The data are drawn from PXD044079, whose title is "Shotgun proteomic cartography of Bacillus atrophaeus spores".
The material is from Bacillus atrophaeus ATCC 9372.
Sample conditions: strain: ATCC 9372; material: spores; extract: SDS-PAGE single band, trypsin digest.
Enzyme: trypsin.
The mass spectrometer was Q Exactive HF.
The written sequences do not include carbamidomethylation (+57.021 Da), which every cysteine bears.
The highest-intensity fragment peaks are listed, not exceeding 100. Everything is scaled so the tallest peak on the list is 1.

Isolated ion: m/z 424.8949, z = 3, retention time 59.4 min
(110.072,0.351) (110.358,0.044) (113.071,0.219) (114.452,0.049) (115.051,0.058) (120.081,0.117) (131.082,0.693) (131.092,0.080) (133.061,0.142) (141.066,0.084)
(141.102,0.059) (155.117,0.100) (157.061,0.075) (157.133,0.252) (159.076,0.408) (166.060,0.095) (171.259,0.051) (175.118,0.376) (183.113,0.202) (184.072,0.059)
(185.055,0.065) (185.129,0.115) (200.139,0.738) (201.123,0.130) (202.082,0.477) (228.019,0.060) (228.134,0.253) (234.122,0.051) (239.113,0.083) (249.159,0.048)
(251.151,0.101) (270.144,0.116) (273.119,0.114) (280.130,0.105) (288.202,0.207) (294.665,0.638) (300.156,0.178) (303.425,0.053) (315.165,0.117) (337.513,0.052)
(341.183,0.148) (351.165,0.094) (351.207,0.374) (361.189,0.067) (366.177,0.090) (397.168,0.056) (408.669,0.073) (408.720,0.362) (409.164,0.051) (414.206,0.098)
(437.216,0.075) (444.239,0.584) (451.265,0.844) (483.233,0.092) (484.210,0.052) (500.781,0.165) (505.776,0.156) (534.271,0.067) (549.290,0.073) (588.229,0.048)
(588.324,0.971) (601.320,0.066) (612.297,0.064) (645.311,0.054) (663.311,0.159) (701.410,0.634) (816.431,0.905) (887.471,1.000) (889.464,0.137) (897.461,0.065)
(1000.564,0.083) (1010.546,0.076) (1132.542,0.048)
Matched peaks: y1 175.118, y2 288.202, y3 451.265, y4 588.324, y4 2+ 294.665, y5 701.410, y5 2+ 351.207, y6 816.431, y6 2+ 408.720, y7 887.471, y7 2+ 444.239, y8 1000.564, y8 2+ 500.781, y10 2+ 601.320, b2 159.076, b3 273.119, y9-NH3 2+ 549.290, b2-H2O 141.066, a2 131.082, int(LA-CO) 157.133, int(SN-H2O) 184.072, int(LA) 185.129, int(NL-CO) 200.139, int(SN) 202.082, int(NL) 228.134, int(IH) 251.151, int(LAD) 300.156, int(SNL) 315.165, int(DIH) 366.177, int(ADIH) 437.216, Imm-H 110.072
Proposed sequence: ASNLADIHYIR [99%]
Molecular formula: C56H89N17O17
Theoretical neutral mass: 1271.6622 Da
Matched intensity: 76%
Bonds covered: 10 of 10
Taxon: Bacillus atrophaeus
Observed mass: 1271.663 Da